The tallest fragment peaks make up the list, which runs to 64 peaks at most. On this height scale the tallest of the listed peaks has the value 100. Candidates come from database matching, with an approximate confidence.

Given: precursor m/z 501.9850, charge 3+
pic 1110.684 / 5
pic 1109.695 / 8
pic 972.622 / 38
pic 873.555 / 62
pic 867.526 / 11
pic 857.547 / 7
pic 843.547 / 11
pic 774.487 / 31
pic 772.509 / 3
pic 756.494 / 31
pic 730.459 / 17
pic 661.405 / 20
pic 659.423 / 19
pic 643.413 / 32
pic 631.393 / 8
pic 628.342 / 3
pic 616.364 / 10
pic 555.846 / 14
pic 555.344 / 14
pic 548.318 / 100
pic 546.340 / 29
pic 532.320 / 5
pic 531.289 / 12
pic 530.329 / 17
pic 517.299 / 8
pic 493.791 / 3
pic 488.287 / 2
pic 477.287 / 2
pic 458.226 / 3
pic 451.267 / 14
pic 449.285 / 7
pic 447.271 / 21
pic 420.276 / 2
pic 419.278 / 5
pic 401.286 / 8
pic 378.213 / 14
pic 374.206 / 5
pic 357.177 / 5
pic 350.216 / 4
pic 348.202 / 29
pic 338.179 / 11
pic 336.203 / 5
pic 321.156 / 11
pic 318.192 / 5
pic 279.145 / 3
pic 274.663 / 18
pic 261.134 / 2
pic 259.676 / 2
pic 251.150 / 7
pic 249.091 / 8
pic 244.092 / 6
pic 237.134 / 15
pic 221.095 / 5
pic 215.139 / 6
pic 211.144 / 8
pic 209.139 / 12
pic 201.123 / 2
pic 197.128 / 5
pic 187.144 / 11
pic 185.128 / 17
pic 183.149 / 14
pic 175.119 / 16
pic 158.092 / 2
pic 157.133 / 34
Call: LAPLHVVIIPIYR - 70%; IAPLHVVIIPIYR - 25%
The sequence fits with Ile and with Leu.
Neutral mass: 1502.933 Da
Ion assignments (first sequence):
157.133	a2
158.092	y1-NH3
175.119	y1
183.149	PL-CO internal
185.128	b2
209.139	HV-CO internal
211.144	PL internal
237.134	HV internal
251.150	LH internal
274.663	y4++
321.156	y2-NH3
336.203	HVV internal
338.179	y2
348.202	PLH internal
350.216	LHV internal
374.206	PIY internal
447.271	PLHV internal
449.285	LHVV internal
451.267	y3
531.289	y4-NH3
532.320	b5
546.340	PLHVV internal
548.318	y4
555.344	y9++
555.846	y9++ isotope
631.393	b6
659.423	PLHVVI internal
661.405	y5
730.459	b7
774.487	y6
843.547	b8
873.555	y7
972.622	y8
Probable second peptide in the scan: M(ox)TLLELIR/2 at m/z 502.79, with b2 249.091, y3 401.286, y4 530.329, y5 643.413, y6 756.494, y7 857.547

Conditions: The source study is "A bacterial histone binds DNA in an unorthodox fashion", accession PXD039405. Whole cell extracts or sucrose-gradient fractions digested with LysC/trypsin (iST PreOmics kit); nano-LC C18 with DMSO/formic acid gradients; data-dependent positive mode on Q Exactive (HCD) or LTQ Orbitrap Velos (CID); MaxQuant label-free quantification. Conditions of this sample: organism: Bdellovibrio bacteriovorus; material: cells; extract: whole cell extract; method: Q Exactive, HCD, 120 min gradient. The protease here was trypsin. Fragmented using HCD.